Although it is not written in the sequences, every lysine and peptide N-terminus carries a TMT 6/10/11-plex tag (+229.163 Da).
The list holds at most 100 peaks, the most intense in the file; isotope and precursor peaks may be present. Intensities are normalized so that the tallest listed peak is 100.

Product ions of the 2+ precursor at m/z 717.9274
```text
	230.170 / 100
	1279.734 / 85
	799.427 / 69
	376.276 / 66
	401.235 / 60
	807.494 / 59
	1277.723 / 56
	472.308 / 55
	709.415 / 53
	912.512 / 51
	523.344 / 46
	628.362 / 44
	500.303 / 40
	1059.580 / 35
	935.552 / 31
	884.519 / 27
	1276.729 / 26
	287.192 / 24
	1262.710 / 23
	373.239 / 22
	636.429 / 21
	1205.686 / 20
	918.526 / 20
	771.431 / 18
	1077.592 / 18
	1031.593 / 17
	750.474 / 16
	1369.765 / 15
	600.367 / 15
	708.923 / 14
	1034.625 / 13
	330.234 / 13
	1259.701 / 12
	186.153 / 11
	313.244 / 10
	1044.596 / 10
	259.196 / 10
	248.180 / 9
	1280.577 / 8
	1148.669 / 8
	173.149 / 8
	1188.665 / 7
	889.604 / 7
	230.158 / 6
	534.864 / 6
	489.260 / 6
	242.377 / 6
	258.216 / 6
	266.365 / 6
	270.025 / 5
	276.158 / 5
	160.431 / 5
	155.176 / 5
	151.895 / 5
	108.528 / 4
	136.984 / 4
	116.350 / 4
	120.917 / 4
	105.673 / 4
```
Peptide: GNVQGNLFK (prob. 99%)
PTMs: only the fixed ones | Formula: C59[13C]8H109N15[15N]2O17 | Cleavages seen: 8 of 8 | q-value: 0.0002 | Order taken from the database: none
Marked peaks: y1 at 376.28, y2 at 523.34, y3 at 636.43, y4 at 750.47, y5 at 807.49, y6 at 935.55, y7 at 1034.63, y8 at 1148.67, b1 at 287.19, b2 at 401.24, b3 at 500.30, b4 at 628.36, b6 at 799.43, b7 at 912.51, b8 at 1059.58, y6-NH3 at 918.53, a1 at 259.20, a2 at 373.24, a3 at 472.31, a4 at 600.37, a6 at 771.43, a7 at 884.52, prec-H2O++ at 708.92, prec-NH3++ at 709.42, cleaved tag at 230.17

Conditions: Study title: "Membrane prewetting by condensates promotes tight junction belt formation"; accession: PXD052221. The specimen is from Canis lupus familiaris. Sample details: strain: MDCK-II. The protease used was trypsin. Mass spectrometer: Orbitrap Fusion Lumos.